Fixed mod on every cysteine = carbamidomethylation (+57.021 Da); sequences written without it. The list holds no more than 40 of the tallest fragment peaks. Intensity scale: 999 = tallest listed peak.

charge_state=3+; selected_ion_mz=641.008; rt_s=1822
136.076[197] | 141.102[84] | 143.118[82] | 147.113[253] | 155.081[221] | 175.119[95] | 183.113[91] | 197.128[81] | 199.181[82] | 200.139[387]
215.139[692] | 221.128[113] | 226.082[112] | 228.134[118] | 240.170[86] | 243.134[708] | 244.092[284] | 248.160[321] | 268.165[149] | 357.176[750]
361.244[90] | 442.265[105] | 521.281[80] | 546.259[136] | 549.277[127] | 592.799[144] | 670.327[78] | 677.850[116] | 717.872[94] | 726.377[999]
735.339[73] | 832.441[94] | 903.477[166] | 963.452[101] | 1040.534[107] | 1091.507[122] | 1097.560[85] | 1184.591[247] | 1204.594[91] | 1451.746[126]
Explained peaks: 147.113 -> y1; 248.160 -> y2; 361.244 -> y3; 832.441 -> y7; 903.477 -> y8; 1040.534 -> y9; 1097.560 -> y10; 549.277 -> y10++; 1184.591 -> y11; 592.799 -> y11++; 677.850 -> y13++; 1451.746 -> y14; 726.377 -> y14++; 243.134 -> b2; 357.176 -> b3; 1204.594 -> b12; 215.139 -> a2; 155.081 -> PG internal; 200.139 -> NL-CO internal; 226.082 -> EN-H2O internal; 228.134 -> NL internal; 244.092 -> EN internal; 268.165 -> LPG internal
Peptide: IENLPGISGHADVEQLTK
Posterior probability: 0.99
Alternative assignments: none close
Modifications: none
Chemical formula: C83H137N23O29
Bonds covered: 13 of 17
Protein match: Metallo-beta-lactamase domain protein (RIL182_01659, C7G7W6)
Protein's organism: Roseburia intestinalis
Residues whose order the peaks leave open: I1-E2, G6-I7, V13-Q15

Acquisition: Origin (species): Roseburia intestinalis L1-82. Sample conditions: strain: L1-82; genome: PRJNA30005; medium: YCFA with 0.5% glucose; time: mid-exponential phase. Peptides were generated by digestion with trypsin. Fragmentation was carried out by HCD, with Q Exactive as the instrument.